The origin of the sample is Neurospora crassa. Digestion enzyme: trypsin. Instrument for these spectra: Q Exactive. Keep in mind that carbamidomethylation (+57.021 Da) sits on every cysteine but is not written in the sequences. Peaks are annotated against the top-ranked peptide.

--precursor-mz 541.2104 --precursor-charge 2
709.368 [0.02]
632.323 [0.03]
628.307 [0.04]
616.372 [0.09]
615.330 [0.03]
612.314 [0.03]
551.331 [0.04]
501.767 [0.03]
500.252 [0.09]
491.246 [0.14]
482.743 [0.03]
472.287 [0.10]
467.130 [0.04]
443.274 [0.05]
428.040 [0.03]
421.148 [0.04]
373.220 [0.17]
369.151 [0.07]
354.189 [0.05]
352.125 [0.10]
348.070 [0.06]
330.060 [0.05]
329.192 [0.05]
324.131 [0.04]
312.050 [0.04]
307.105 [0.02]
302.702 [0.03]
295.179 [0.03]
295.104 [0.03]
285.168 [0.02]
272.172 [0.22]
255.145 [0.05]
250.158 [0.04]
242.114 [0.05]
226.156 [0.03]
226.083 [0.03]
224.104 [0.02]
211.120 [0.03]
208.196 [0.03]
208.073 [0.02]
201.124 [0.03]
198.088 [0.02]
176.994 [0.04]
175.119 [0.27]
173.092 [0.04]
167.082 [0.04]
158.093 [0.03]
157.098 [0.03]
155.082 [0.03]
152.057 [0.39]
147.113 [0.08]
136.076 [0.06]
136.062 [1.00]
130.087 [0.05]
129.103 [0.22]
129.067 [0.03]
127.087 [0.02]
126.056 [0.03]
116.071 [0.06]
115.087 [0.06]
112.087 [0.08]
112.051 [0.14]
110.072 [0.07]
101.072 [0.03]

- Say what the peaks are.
  175.12 y1, 272.17 y2, 373.22 y3, 472.29 y4, 632.32 y5, 226.08 b2, 158.09 y1-NH3, 255.15 y2-NH3, 208.07 b2-H2O, 295.10 b3-H3PO4, 352.13 b4-H3PO4, 198.09 a2, 101.07 imm(Q), 112.09 imm(R-NH3)

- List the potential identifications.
    (pyro)-QNS(ph)GCVTPR, probability 99%

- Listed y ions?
  y1, y2, y3, y4 and y5.